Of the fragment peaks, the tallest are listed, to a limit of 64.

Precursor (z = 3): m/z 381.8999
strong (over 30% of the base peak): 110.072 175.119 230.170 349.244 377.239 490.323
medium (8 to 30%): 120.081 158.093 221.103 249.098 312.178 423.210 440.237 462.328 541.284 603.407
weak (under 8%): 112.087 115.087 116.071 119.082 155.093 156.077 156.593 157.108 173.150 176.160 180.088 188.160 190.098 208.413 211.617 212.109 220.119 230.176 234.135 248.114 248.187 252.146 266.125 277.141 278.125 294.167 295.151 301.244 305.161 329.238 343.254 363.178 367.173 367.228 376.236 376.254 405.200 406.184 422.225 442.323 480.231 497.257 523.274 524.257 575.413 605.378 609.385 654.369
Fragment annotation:
175.119: y1
312.178: y2
156.593: y2++
440.237: y3
541.284: y4
654.369: y5
377.239: b1
490.323: b2
603.407: b3
157.108: y1-H2O
158.093: y1-NH3
294.167: y2-H2O
295.151: y2-NH3
422.225: y3-H2O
423.210: y3-NH3
212.109: y3-NH3++
523.274: y4-H2O
524.257: y4-NH3
349.244: a1
462.328: a2
575.413: a3
266.125: int QH
367.173: int TQH
110.072: immonium H
112.087: immonium R-NH3
120.081: immonium F
230.170: intact tag
Peptide: [TMT6plex]-FLLTQHR
How sure: 99%
Chemical formula: C50[13C]4H87N14[15N]O12; Precursor mass error: +1.4 ppm; Share of listed intensity explained: 78%; Bonds covered: 6 of 6; Protein: Solute carrier family 2, facilitated glucose transporter member 8 (SLC2A8, Q9NY64); Residues: 208-214; Protein's organism: Homo sapiens; Measured neutral mass: 1142.678 Da; Stretches of unproven order: none

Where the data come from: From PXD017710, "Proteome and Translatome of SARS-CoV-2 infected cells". Source species: Homo sapiens. Sample details: run type: fraction series; material: cells; fraction: 8. Protease used: trypsin. For these measurements the instrument was Q Exactive HF and fragmentation was done by HCD.